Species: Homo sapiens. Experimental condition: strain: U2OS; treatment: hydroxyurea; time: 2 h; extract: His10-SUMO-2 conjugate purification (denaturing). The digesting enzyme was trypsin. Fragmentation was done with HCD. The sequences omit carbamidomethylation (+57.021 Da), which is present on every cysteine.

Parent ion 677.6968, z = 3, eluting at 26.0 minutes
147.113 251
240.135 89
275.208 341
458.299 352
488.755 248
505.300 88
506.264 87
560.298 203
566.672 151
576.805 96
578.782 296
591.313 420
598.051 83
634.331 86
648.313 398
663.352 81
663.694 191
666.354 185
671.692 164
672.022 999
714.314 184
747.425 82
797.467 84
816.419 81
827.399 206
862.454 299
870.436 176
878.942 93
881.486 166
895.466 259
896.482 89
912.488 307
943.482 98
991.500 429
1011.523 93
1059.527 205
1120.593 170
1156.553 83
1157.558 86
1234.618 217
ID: (carb)-RKIEQVDKEDEITEKK
Certainty: high, 99%
PTMs: carbamylation on the N-terminus
Monoisotopic mass: 2030.0644 Da
Bond coverage: 8 of 15
Protein: Nucleolar protein 58 (NOP58, Q9Y2X3)
Location: 443-458
Organism: Homo sapiens
Precursor neutral mass: 2030.069 Da
Order taken from the database: R1-V6, E11-I12, T13-E14
What each peak is: 147.113 = y1 +K; 275.208 = y2 +K; 505.300 = y4 +TE; 747.425 = y6 +EI; 862.454 = y7 +D; 991.500 = y8 +E; 560.298 = y9^2 +K; 1234.618 = y10 +D; 797.467 = b6; 912.488 = b7 +D; 878.942 = b14^2; 895.466 = b7-NH3; 576.805 = b9-NH3^2; 870.436 = b14-NH3^2; 671.692 = precursor-H2O^3; 672.022 = precursor-NH3^3